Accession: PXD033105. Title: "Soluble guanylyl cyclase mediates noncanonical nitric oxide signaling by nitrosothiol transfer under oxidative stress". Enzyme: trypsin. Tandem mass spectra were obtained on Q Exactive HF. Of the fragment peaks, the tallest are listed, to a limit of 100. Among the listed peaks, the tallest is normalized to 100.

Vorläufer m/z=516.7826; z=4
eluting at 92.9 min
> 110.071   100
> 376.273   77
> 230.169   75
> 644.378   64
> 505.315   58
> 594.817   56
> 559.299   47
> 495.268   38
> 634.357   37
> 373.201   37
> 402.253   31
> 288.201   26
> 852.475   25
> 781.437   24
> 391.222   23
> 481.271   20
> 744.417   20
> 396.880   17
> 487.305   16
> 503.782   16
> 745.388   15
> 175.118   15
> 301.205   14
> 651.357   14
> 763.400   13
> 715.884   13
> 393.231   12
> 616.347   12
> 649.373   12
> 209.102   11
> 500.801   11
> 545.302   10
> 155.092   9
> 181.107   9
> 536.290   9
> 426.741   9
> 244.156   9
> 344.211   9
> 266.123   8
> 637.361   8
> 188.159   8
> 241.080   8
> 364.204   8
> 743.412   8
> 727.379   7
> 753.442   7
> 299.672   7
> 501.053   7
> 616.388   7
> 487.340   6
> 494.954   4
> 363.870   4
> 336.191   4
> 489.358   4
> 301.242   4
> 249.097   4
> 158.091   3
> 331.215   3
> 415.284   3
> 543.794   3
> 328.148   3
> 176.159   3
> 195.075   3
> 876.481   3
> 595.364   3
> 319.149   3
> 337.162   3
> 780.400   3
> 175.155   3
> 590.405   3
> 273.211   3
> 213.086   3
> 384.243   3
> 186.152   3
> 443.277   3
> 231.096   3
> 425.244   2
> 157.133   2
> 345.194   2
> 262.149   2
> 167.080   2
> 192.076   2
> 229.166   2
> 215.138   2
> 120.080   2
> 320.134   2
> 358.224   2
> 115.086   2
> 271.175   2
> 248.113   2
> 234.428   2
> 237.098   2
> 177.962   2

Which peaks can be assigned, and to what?
376.273: y1, 505.315: y2, 634.357: y3, 763.400: y4, 876.481: y5, 301.205: b1, 402.253: b2, 644.378: b4, 781.437: b5, 391.222: b5++, 852.475: b6, 426.741: b6++, 495.268: b7++, 559.299: b8++, 373.201: b8+++, 594.817: b9++, 396.880: b9+++, 651.357: b10++, 715.884: b11++, 780.400: b12++, 487.305: y2-H2O, 244.156: y2-H2O++, 616.347: y3-H2O, 745.388: y4-H2O, 384.243: b2-H2O, 273.211: a1, 487.340: a3, 753.442: a5, 181.107: internal HA-CO, 209.102: internal HA, 215.138: internal TL, 266.123: internal HQ, 337.162: internal AHQ, 110.071: immonium H, 230.169: tag ion

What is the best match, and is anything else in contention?
[TMT6plex]-ATLEHAHQALEEEK[TMT6plex], 99%

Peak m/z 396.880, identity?
The annotation at m/z 396.880 is b9+++, which stands for the first 9 residues (ATLEHAHQA), charge 3+.

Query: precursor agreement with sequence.
Referenced to the computed m/z of 516.7836, the error is -1.9 ppm.